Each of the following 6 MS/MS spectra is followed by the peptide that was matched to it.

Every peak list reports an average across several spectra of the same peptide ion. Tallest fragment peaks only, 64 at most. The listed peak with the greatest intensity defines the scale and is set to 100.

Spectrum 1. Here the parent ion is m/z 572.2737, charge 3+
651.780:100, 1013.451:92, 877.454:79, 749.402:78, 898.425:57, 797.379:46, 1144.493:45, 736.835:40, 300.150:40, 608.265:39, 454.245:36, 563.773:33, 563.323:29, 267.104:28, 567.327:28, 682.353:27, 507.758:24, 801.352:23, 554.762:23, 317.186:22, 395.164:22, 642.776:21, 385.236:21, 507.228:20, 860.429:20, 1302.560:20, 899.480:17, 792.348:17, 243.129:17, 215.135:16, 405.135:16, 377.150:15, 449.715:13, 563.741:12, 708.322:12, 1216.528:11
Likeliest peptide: IEGISAMDTDDLHAAR
Probability: 99%
Other candidates: none
Calculated monoisotopic mass: 1713.7992 Da
Fragment assignments: 215.135 is a2; 243.129 is b2; 300.150 is b3; 317.186 is y3; 405.135 is int(SAMD); 449.715 is y8^2+; 454.245 is y4; 507.228 is y9^2+; 563.741 is y10-H2O^2+; 567.327 is y5; 608.265 is y11^2+; 642.776 is y12-H2O^2+; 651.780 is y12^2+; 682.353 is y6; 708.322 is y13^2+; 736.835 is y14^2+; 792.348 is y15-H2O^2+; 797.379 is y7; 801.352 is y15^2+; 898.425 is y8; 1013.451 is y9; 1144.493 is y10; 1302.560 is y12

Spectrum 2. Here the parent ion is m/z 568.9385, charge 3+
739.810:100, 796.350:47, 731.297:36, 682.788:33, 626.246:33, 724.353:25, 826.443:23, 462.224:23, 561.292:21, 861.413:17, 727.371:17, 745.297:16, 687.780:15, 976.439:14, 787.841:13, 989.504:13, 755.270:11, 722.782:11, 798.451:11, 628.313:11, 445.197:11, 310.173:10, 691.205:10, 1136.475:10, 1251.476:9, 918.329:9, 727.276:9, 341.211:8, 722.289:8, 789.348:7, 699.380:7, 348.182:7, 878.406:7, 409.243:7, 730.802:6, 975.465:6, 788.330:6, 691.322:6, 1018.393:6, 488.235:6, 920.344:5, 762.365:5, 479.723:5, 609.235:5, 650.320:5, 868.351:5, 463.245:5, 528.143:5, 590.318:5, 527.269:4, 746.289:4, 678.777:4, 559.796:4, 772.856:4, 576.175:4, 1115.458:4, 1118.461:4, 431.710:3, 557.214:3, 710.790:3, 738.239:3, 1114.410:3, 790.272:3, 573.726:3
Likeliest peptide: ILNLDC[Carbamidomethyl]DHYVNNSK
Probability: 99%
Other candidates: none
Calculated monoisotopic mass: 1703.7937 Da
Fragment assignments: 341.211 is b3; 348.182 is y3; 445.197 is y4-NH3; 462.224 is y4; 528.143 is int(DC[Carbamidomethyl]DH); 561.292 is y5; 576.175 is int(C[Carbamidomethyl]DHY); 626.246 is y10^2+; 682.788 is y11^2+; 724.353 is y6; 730.802 is y12-H2O^2+; 731.297 is y12-NH3^2+; 739.810 is y12^2+; 787.841 is y13-NH3^2+; 788.330 is y13-NH3^2+ isotope; 796.350 is y13^2+; 861.413 is y7; 976.439 is y8; 1118.461 is y9-H2O; 1136.475 is y9; 1251.476 is y10

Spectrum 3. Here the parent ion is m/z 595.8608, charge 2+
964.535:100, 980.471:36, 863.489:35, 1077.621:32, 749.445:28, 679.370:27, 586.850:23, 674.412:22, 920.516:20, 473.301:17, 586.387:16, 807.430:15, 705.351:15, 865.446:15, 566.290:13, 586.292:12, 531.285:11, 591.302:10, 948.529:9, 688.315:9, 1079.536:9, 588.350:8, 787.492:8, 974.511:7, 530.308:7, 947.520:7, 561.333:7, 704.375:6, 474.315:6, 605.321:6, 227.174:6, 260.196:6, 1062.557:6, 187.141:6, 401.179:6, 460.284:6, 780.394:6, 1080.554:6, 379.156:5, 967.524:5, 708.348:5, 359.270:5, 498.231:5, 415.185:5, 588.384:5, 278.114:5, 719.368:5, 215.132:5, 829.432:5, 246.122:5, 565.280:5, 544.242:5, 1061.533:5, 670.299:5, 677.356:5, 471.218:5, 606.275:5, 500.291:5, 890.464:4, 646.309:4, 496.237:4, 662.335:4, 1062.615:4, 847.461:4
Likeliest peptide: ILTNYLNVLK
Probability: 99%
Other candidates: none
Calculated monoisotopic mass: 1189.7071 Da
Fragment assignments: 187.141 is int(LT-CO); 215.132 is int(LT); 227.174 is b2; 260.196 is y2; 278.114 is int(NY); 359.270 is y3; 379.156 is int(TNY); 473.301 is y4; 530.308 is y9-H2O^2+; 586.387 is y5; 586.850 is precursor-H2O^2+; 605.321 is b5; 749.445 is y6; 863.489 is y7; 947.520 is y8-NH3; 964.535 is y8; 1077.621 is y9

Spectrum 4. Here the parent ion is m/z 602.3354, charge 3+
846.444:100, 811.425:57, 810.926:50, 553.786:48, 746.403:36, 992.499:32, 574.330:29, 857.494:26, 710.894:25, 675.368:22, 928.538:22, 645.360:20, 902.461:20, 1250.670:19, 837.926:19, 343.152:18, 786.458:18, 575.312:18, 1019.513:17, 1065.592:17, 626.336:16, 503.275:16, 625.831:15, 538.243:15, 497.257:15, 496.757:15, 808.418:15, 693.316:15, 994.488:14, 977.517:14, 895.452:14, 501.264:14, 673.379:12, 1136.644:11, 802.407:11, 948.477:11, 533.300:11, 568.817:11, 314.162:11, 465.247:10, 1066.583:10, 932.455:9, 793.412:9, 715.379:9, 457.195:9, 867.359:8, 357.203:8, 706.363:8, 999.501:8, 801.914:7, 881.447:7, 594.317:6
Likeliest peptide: IAEAAVNAHAALVAQVEK
Probability: 99%
Other candidates: none
Calculated monoisotopic mass: 1803.9843 Da
Fragment assignments: 314.162 is b3; 343.152 is int(AEAA); 357.203 is y3-H2O; 501.264 is b11-H2O^2+; 503.275 is y4; 533.300 is y10^2+; 568.817 is y11^2+; 625.831 is y12^2+; 626.336 is y12^2+ isotope; 673.379 is y6; 675.368 is y13^2+; 710.894 is y14^2+; 746.403 is y15^2+; 786.458 is y7; 801.914 is y16-H2O^2+; 802.407 is y16-NH3^2+; 810.926 is y16^2+; 811.425 is y16^2+ isotope; 837.926 is y17-NH3^2+; 846.444 is y17^2+; 857.494 is y8; 928.538 is y9; 948.477 is b10; 1019.513 is b11; 1065.592 is y10; 1066.583 is y10 isotope; 1136.644 is y11; 1250.670 is y12

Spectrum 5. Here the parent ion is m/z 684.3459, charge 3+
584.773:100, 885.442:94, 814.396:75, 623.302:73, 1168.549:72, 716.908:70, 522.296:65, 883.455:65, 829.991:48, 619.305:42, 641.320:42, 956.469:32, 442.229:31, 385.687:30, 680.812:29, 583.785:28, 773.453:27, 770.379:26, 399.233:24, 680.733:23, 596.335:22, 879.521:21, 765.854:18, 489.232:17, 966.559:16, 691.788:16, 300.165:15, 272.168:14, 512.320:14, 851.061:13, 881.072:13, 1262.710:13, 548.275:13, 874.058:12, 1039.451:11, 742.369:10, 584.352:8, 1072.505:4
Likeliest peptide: KDELHFLPDAAEYFLSR
Probability: 90%
Other candidates: none
Calculated monoisotopic mass: 2050.0160 Da
Fragment assignments: 385.687 is b6^2+; 442.229 is b7^2+; 522.296 is y4; 548.275 is b9^2+; 583.785 is b10^2+; 584.773 is y10^2+; 619.305 is b11^2+; 623.302 is b5; 641.320 is y11^2+; 742.369 is a6; 770.379 is b6; 814.396 is y6; 883.455 is b7; 885.442 is y7; 956.469 is y8; 1168.549 is y10

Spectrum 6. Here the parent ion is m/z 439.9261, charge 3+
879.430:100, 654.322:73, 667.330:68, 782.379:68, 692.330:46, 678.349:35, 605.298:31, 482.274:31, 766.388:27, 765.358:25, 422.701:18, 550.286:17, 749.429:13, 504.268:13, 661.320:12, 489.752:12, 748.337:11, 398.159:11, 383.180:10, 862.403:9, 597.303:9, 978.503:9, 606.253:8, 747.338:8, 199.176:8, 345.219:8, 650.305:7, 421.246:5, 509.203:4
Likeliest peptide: ILIVPQGDHAVR
Probability: 99%
Other candidates: none
Calculated monoisotopic mass: 1316.7565 Da
Fragment assignments: 199.176 is a2; 345.219 is y3; 383.180 is y7-NH3^2+; 398.159 is int(PQGD); 482.274 is y4; 489.752 is y9^2+; 597.303 is y5; 606.253 is int(PQGDHA); 654.322 is y6; 765.358 is y7-NH3; 782.379 is y7; 862.403 is y8-NH3; 879.430 is y8; 978.503 is y9

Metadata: The sample originates from Zea mays. Fragmentation type: CID.